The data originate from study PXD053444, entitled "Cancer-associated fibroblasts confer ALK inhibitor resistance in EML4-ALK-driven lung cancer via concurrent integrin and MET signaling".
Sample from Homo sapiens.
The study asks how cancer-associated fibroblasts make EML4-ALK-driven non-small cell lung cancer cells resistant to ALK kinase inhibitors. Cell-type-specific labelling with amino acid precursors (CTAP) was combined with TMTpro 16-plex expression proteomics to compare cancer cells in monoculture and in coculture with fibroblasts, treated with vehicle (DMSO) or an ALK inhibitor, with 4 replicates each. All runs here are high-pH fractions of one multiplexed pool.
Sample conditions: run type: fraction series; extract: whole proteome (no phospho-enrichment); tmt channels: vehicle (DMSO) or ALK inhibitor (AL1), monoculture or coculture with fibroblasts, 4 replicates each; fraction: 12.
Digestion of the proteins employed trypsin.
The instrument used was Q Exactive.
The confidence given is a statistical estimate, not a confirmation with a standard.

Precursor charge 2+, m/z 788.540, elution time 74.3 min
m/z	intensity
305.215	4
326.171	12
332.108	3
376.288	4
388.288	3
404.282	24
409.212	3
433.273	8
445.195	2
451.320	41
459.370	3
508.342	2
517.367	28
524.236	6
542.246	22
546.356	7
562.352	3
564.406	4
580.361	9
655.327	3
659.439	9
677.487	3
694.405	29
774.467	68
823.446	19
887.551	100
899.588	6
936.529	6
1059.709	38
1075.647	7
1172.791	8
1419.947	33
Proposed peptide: [TMTpro]-VIPTLALLK[TMTpro]
Estimated confidence: 0.99
Formula: C63[13C]14H136N12[15N]4O17 | Calculated monoisotopic mass: 1575.0620 Da | Share of listed intensity explained: 31% | Bond coverage: 5 of 8 | Protein match: Thioredoxin domain-containing protein 9 (TXNDC9, O14530) | Location: 142-150 | Species: Homo sapiens | Order taken from the database: P3-A6
Fragment matches: [(305.215, "whole tag"), (376.288, "a1+"), (404.282, "b1+"), (451.320, "y1+"), (517.367, "b2+"), (564.406, "y2+"), (677.487, "y3+"), (899.588, "b6+"), (1059.709, "y7+"), (1172.791, "y8+")]
Another precursor seems to contribute: [TMTpro]-QLLDLPLDTDLENEK[TMTpro], 3+, precursor 788.78. Ions: b2+ 546.356, y2+ 580.361, b3+ 659.439, y3+ 694.405, b4+ 774.467, y4+ 823.446, b5+ 887.551, y5+ 936.529